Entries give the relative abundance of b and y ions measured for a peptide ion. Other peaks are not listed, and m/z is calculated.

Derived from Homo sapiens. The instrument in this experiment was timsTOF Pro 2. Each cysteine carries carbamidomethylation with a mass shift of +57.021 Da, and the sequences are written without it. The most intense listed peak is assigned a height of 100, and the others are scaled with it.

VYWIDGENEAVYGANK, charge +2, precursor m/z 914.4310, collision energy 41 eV
261.1557 44 y2
263.1390 46 b2
332.1928 37 y3
389.2143 49 y4
449.2183 64 b3
552.2776 100 y5
562.3024 24 b4
651.3461 29 y6
677.3293 37 b5
722.3832 47 y7
734.3508 19 b6
851.4258 29 y8
863.3934 35 b7
965.4687 50 y9
977.4363 17 b8
1094.5112 24 y10
1106.4789 5 b9
1151.5327 28 y11
1177.5160 17 b10
1266.5597 26 y12
1276.5845 22 b11
1379.6438 19 y13
1439.6478 17 b12
1565.7230 14 y14

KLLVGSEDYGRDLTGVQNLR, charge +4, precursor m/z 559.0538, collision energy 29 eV
288.2030 13 y2
355.2704 26 b3
402.2459 18 y3
421.7346 20 b8^2
454.3388 11 b4
503.2662 17 b9^2
511.3603 6 b5
530.3045 100 y4
598.3923 18 b6
614.8415 24 y11^2
629.3729 24 y5
667.3409 31 b12^2
686.3944 37 y6
696.3731 34 y12^2
723.8830 35 b13^2
727.4349 19 b7
753.8866 60 y13^2
774.4069 20 b14^2
787.4421 12 y7
802.9175 26 b15^2
818.4079 17 y14^2
842.4618 31 b8
852.4518 15 b16^2
890.4346 28 y16^2
916.4811 12 b17^2

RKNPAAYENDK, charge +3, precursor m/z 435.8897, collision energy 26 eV
262.1397 66 y2
284.1717 53 b5^2
285.2033 41 b2
376.1827 38 y3
399.2463 44 b3
454.2114 48 y8^2
465.7432 36 b8^2
496.2990 72 b4
505.2253 100 y4
567.3362 18 b5
638.3733 45 b6
668.2886 21 y5
739.3257 67 y6
801.4366 74 b7
810.3629 36 y7
907.4156 38 y8

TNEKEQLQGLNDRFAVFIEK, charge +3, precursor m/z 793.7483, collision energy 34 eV
345.1405 40 b3
389.2395 26 y3
473.2354 36 b4
536.3079 41 y4
571.2960 34 b10^2
602.2780 47 b5
628.3175 38 b11^2
635.3763 39 y5
730.3366 63 b6
763.8815 39 b13^2
768.9121 100 y13^2
825.4541 9 y14^2
843.4207 37 b7
889.4834 20 y15^2
922.4685 34 b16^2
954.0047 64 y16^2
996.0027 61 b17^2
1018.0522 48 y17^2
1028.5007 45 b9
1052.5447 58 b18^2
1082.5735 37 y18^2

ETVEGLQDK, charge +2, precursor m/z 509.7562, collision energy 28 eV
330.1660 36 b3
390.1983 26 y3
459.2086 23 b4
503.2824 19 y4
560.3038 100 y5
629.3141 28 b6
689.3464 79 y6
788.4149 60 y7
889.4625 24 y8

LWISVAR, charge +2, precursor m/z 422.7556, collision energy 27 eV
300.1707 29 b2
345.2245 16 y3
413.2547 15 b3
432.2565 20 y4
500.2867 16 b4
545.3406 73 y5
670.3923 10 b6
731.4199 100 y6

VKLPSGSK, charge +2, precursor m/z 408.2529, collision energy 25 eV
228.1707 8 b2
234.1448 2 y2
291.1663 9 y3
341.2547 10 b3
378.1983 10 y4
438.3075 6 b4
475.2511 100 y5
588.3351 57 y6
716.4301 9 y7